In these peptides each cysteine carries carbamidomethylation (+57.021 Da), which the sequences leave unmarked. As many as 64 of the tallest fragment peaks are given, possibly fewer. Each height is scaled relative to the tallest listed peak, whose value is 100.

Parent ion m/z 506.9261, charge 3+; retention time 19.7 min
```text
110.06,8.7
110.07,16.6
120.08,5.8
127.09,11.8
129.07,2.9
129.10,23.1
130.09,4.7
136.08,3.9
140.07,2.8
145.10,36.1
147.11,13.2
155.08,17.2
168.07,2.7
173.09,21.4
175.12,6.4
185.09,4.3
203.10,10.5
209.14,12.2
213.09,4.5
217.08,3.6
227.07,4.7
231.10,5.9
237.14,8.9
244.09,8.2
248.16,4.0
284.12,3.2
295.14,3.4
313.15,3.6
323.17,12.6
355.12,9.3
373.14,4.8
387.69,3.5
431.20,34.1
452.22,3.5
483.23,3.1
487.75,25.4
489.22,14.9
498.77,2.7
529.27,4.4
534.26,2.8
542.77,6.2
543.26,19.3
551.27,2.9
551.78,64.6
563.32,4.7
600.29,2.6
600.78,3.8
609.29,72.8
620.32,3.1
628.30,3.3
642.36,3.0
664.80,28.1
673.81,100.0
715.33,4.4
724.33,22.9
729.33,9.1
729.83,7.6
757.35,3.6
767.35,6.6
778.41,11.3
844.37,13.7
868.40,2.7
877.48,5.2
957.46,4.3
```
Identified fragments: 147.11 is y1 +K | 551.27 is y5 | 767.35 is y7 +TD | 483.23 is y9²⁺ +PT | 129.10 is y1-H2O | 130.09 is y1-NH3 | 173.09 is y3-H2O²⁺ | 620.32 is b12-H2O²⁺
Peptide call: KLPSQPTTDTSTDK
Certainty: good
Calculated mass: 1517.7573 Da
Precursor error: -0.6 ppm
Share of listed intensity explained: 10%
Protein: Biorientation of chromosomes in cell division protein 1-like 1 (BOD1L1, Q8NFC6)
Species: Homo sapiens
Neutral mass: 1517.756 Da
Order taken from the database: K1-Q5, P6-T7, T8-D9, T10-D13
Likely interfering peptide: HVTNPAFTK/2 at m/z 507.77, with 237.14 is b2 | 248.16 is y2 | 452.22 is b4 | 563.32 is y5 | 778.41 is y7 | 877.48 is y8

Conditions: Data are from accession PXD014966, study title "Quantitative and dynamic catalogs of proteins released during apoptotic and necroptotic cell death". Sample: Homo sapiens. Recorded for this sample: treatment: vehicle (DMSO); time: 7 h; method: label-free. Protein digestion was performed with trypsin. These are HCD spectra.